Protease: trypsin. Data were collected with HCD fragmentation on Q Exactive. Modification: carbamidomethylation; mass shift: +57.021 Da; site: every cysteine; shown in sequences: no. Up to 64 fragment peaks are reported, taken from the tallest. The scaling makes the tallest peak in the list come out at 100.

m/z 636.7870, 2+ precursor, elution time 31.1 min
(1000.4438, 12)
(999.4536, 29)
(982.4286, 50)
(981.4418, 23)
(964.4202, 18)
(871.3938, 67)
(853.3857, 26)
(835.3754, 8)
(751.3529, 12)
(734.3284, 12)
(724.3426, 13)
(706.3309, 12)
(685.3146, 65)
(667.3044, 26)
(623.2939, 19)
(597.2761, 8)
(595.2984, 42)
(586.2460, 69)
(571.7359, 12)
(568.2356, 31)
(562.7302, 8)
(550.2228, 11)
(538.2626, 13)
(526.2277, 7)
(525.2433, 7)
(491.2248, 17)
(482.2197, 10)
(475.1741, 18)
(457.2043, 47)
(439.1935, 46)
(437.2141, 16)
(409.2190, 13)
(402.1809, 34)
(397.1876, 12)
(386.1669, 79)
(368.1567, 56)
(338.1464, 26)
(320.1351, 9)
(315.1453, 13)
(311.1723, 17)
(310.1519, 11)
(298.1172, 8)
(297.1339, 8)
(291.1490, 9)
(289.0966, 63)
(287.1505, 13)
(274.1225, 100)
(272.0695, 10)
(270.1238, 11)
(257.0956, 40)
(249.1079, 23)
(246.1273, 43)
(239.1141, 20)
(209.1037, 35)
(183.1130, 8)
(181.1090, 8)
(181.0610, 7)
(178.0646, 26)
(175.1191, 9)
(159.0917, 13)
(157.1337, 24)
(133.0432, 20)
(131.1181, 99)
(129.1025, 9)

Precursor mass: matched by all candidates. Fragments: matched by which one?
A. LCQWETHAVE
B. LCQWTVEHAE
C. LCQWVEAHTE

Answer: C

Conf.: confident, 99%
Explained peaks: 249.1079 = y2+; 386.1669 = y3+; 457.2043 = y4+; 586.2460 = y5+; 685.3146 = y6+; 871.3938 = y7+; 999.4536 = y8+; 274.1225 = b2+; 402.1809 = b3+; 368.1567 = y3-H2O+; 439.1935 = y4-H2O+; 568.2356 = y5-H2O+; 667.3044 = y6-H2O+; 853.3857 = y7-H2O+; 981.4418 = y8-H2O+; 982.4286 = y8-NH3+; 491.2248 = y8-H2O++; 571.7359 = y9-NH3++; 246.1273 = a2+; 181.1090 = internal AH-CO; 209.1037 = internal AH; 239.1141 = internal HT; 287.1505 = internal QW-CO; 289.0966 = internal CQ; 310.1519 = internal AHT; 315.1453 = internal QW; 320.1351 = internal EAH-H2O; 338.1464 = internal EAH; 437.2141 = internal VEAH; 475.1741 = internal CQW; 133.0432 = C(cam) immonium; 159.0917 = W immonium